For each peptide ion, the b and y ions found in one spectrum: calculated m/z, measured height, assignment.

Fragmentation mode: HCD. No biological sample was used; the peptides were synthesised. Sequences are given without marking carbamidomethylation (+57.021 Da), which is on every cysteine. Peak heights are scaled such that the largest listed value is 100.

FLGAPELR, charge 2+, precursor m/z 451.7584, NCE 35
{175.119, 28} y1
{257.653, 4} y4(2+)
{261.160, 14} b2
{288.203, 22} y2
{318.181, 19} b3
{514.298, 25} y4
{585.336, 6} y5
{642.357, 100} y6
{755.441, 12} y7

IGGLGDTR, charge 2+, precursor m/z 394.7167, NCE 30
{171.113, 15} b2
{175.119, 5} y1
{228.134, 16} b3
{276.167, 49} y2
{448.215, 17} y4
{561.299, 6} y5
{618.321, 30} y6
{675.342, 100} y7

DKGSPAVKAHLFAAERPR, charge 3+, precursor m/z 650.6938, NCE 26
{175.119, 2} y1
{214.640, 5} y3(2+)
{244.129, 13} b2
{272.172, 2} y2
{301.151, 10} b3
{388.183, 20} b4
{428.273, 2} y3
{480.275, 1} y8(2+)
{548.804, 3} y9(2+)
{552.812, 3} b11(2+)
{556.273, 2} b6
{584.323, 5} y10(2+)
{626.346, 1} b12(2+)
{648.370, 9} y11(2+)
{655.341, 2} b7
{697.904, 4} y12(2+)
{699.390, 2} y6
{733.423, 5} y13(2+)
{781.949, 100} y14(2+)
{825.465, 19} y15(2+)
{839.955, 3} b16(2+)
{846.458, 3} y7
{853.976, 100} y16(2+)
{854.473, 78} b9

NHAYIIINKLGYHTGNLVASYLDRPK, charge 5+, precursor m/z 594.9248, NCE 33
{147.113, 6} y1
{200.637, 6} y3(2+)
{244.166, 9} y2
{252.109, 59} b2
{258.150, 4} y4(2+)
{300.150, 1} b5(2+)
{314.692, 14} y5(2+)
{323.146, 35} b3
{356.692, 3} b6(2+)
{396.224, 18} y6(2+)
{400.267, 30} y3
{413.235, 3} b7(2+)
{413.240, 3} b11(3+)
{439.740, 17} y7(2+)
{470.256, 1} b8(2+)
{475.259, 11} y8(2+)
{486.210, 38} b4
{513.281, 1} b13(3+)
{515.294, 91} y4
{524.283, 1} y14(3+)
{524.793, 4} y9(2+)
{534.303, 1} b9(2+)
{546.963, 2} b14(3+)
{565.970, 5} b15(3+)
{590.846, 4} b10(2+)
{597.644, 2} y16(3+)
{599.294, 64} b5
{603.985, 68} b16(3+)
{619.356, 3} b11(2+)
{628.378, 100} y5
{638.356, 3} y11(2+)
{641.679, 41} b17(3+)
{666.867, 5} y12(2+)
{674.702, 5} b18(3+)
{678.037, 2} y18(3+)
{698.381, 4} b19(3+)
{700.888, 1} b12(2+)
{712.378, 38} b6
{716.052, 5} y19(3+)
{717.391, 7} y13(2+)
{753.746, 3} y20(3+)
{769.417, 3} b13(2+)
{785.920, 3} y14(2+)
{791.441, 37} y6
{819.941, 1} b14(2+)
{825.462, 10} b7
{848.452, 2} b15(2+)
{867.452, 2} y15(2+)
{878.473, 40} y7
{895.963, 3} y16(2+)
{905.473, 13} b16(2+)
{939.505, 6} b8
{949.510, 48} y8
{952.505, 7} y17(2+)
{962.015, 8} b17(2+)
{1011.550, 2} b18(2+)
{1016.552, 2} y18(2+)
{1048.579, 5} y9
{1073.574, 1} y19(2+)
{1324.732, 1} y23(2+)

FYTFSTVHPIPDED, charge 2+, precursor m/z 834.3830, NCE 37
{134.045, 5} y1
{263.087, 7} y2
{311.139, 35} b2
{412.187, 13} b3
{475.167, 100} y4
{685.304, 15} y6
{822.363, 9} y7
{983.462, 8} b8
{1109.511, 10} y10
{1256.579, 6} y11
{1357.627, 7} y12

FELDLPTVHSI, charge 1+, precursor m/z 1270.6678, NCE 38
{219.134, 4} y2
{277.118, 100} b2
{356.193, 62} y3
{390.202, 16} b3
{455.261, 4} y4
{505.229, 53} b4
{618.313, 8} b5
{653.362, 19} y6

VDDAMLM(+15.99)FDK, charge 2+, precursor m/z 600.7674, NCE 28
{147.113, 8} y1
{215.103, 62} b2
{262.140, 9} y2
{330.130, 49} b3
{400.688, 2} y6(2+)
{401.167, 18} b4
{409.208, 24} y3
{493.720, 1} y8(2+)
{556.244, 33} y4
{645.291, 2} b6
{669.328, 65} y5
{792.327, 2} b7
{800.368, 69} y6
{871.405, 39} y7
{939.395, 1} b8
{986.432, 100} y8
{1101.459, 85} y9